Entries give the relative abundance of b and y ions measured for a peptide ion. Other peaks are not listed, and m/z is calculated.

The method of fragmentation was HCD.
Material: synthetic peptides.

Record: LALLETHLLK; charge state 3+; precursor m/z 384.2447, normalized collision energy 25
{147.113, 1624} = y1
{185.128, 7490} = b2
{255.674, 247} = y4++
{260.197, 903} = y2
{298.213, 1039} = b3
{306.197, 723} = y5++
{370.719, 560} = y6++
{373.281, 799} = y3
{427.261, 7163} = y7++
{483.803, 8516} = y8++
{510.340, 994} = y4
{519.321, 6006} = y9++
{611.388, 3459} = y5
{740.430, 10000} = y6
{778.446, 307} = b7
{853.514, 7393} = y7
{891.530, 359} = b8

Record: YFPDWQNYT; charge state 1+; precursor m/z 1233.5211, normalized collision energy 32
{311.139, 8149} = b2
{523.219, 1614} = b4
{525.230, 2185} = y4
{709.298, 1910} = b5
{711.310, 1547} = y5
{837.357, 3152} = b6
{923.389, 10000} = y7
{951.400, 1732} = b7

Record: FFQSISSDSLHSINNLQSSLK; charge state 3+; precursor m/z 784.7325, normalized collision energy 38
{147.113, 9761} = y1
{260.197, 5181} = y2
{295.144, 8618} = b2
{347.229, 5029} = y3
{434.261, 10000} = y4
{510.235, 1495} = b4
{562.320, 4153} = y5
{620.836, 2583} = y11++
{675.404, 2128} = y6
{782.376, 1387} = b14++
{789.446, 2433} = y7
{865.439, 2949} = y16++
{903.489, 4817} = y8
{1016.573, 2949} = y9
{1103.605, 8599} = y10
{1240.664, 3901} = y11

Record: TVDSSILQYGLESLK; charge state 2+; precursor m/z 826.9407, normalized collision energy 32
{147.113, 1453} = y1
{201.123, 8101} = b2
{316.150, 3853} = b3
{347.229, 3953} = y3
{403.182, 1760} = b4
{476.271, 2568} = y4
{589.356, 1447} = y5
{646.377, 5791} = y6
{809.440, 5000} = y7
{937.499, 3513} = y8
{1050.583, 10000} = y9
{1163.667, 2659} = y10
{1250.699, 2452} = y11
{1337.731, 1464} = y12
{1452.758, 4609} = y13

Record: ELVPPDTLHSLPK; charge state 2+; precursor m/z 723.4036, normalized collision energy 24
{147.113, 25} = y1
{243.134, 1324} = b2
{244.166, 276} = y2
{342.202, 390} = b3
{357.250, 16} = y3
{439.255, 46} = b4
{444.282, 43} = y4
{455.753, 16} = y8++
{504.280, 161} = y9++
{552.806, 10000} = y10++
{581.341, 37} = y5
{602.340, 616} = y11++
{658.882, 14} = y12++
{694.425, 23} = y6
{795.472, 44} = y7
{910.499, 42} = y8
{1002.525, 13} = b9
{1007.552, 377} = y9
{1104.605, 2307} = y10
{1202.642, 83} = b11
{1203.673, 136} = y11